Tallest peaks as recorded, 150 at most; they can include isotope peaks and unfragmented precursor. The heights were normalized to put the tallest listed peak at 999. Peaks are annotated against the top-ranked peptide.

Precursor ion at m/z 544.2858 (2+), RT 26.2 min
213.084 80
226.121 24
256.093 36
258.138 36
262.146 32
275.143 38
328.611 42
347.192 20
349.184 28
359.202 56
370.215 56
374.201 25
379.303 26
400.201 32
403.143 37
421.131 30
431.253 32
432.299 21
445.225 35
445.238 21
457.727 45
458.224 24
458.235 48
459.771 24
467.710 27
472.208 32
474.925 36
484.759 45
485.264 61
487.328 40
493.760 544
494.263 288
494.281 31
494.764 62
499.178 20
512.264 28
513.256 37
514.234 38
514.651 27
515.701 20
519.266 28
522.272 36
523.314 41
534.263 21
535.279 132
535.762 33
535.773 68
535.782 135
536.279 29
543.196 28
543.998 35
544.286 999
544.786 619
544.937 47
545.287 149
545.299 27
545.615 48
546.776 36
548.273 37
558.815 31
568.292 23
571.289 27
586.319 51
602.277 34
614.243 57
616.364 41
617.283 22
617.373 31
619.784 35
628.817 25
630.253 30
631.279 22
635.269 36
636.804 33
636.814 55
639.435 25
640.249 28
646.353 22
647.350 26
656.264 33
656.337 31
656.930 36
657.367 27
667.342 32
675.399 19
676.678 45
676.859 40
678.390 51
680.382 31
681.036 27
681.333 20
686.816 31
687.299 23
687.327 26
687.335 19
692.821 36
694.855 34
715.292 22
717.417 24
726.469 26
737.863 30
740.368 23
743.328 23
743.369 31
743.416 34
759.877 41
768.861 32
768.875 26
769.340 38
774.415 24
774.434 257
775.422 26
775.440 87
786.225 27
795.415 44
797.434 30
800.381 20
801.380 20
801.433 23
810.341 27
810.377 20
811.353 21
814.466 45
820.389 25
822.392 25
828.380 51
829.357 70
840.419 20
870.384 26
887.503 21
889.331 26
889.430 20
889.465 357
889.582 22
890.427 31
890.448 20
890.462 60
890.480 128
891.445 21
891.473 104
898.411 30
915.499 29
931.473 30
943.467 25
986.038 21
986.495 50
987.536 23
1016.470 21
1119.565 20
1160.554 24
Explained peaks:
y9++ 445.238
b5 472.208
y10-H2O++ 484.759
y5 487.328
y10++ 493.760
y10++ 13C 494.263
y10++ 13C2 494.764
precursor-H2O++ 535.279
precursor-NH3++ 535.773
precursor-H2O++ 13C 535.782
precursor-H2O++ 13C2 536.279
precursor++ 544.286
precursor++ 13C 544.786
precursor++ 13C2 545.287
y6 616.364
y6 13C 617.373
b7-H2O 640.249
a8 687.299
b8 715.292
y7 717.417
y8 774.434
y8 13C 775.440
a9 800.381
a9 13C 801.380
b9-H2O 810.377
b9 828.380
y9 889.465
Rank 1: TPN(+0.98)GTEGGIIK
Estimated probability: 0.98
Modifications: deamidation on N3
Chemical formula: C46H78N12O18
Monoisotopic mass: 1086.5557 Da
Error: +1.2 ppm
Matched intensity: 50%
Cleavages seen: 8 of 10
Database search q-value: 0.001
Protein match: Elongation factor 2 (NEF87_001175, A0ABY6HN09)
Position in protein: 646-656
Neutral mass: 1086.557 Da
Residues whose order the peaks leave open: I10-K11

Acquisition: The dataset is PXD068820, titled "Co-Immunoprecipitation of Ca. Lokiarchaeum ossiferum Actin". Sample origin: Candidatus Lokiarchaeum ossiferum. Sample conditions: material: formaldehyde-crosslinked cell lysate; treatment: anti-Lokiactin antibody pull-down; extract: immunoprecipitation, on-bead digest. enzyme=trypsin. The instrument was timsTOF HT.